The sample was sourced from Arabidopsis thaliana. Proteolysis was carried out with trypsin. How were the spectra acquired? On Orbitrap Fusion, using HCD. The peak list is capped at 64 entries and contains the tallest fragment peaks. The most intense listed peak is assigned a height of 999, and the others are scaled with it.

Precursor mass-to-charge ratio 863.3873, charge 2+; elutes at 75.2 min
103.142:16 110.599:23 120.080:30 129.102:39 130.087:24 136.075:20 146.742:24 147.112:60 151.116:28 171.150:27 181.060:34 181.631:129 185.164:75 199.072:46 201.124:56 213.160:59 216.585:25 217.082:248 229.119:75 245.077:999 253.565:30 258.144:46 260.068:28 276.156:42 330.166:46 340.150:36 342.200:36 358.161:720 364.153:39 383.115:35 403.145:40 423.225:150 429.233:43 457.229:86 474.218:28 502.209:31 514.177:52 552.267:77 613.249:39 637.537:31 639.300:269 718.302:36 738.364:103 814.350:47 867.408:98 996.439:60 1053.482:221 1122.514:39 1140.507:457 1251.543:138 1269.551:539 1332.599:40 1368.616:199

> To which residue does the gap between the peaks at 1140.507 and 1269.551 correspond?
The gap equals 129.044 and corresponds to glutamate (E), which has a residue mass of 129.043.

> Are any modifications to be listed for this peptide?
Modifications to report: none.

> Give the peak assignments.
imm F = 120.080, y1-H2O = 129.102, y1-NH3 = 130.087, y1 = 147.112, int LV-CO = 185.164, int VE-CO = 201.124, int LV = 213.160, a2 = 217.082, int VE = 229.119, b2 = 245.077, y2-H2O = 258.144, y2 = 276.156, a3 = 330.166, b3-H2O = 340.150, int ELV = 342.200, b3 = 358.161, int SEF = 364.153, int ESGE = 403.145, y3 = 423.225, a4 = 429.233, b4 = 457.229, y4 = 552.267, y5 = 639.300, y6 = 738.364, y7 = 867.408, y9 = 1053.482, y10 = 1140.507, y11-H2O = 1251.543, y11 = 1269.551, y12 = 1368.616

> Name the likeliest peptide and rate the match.
- DELVESGEEVSEFEK: 99%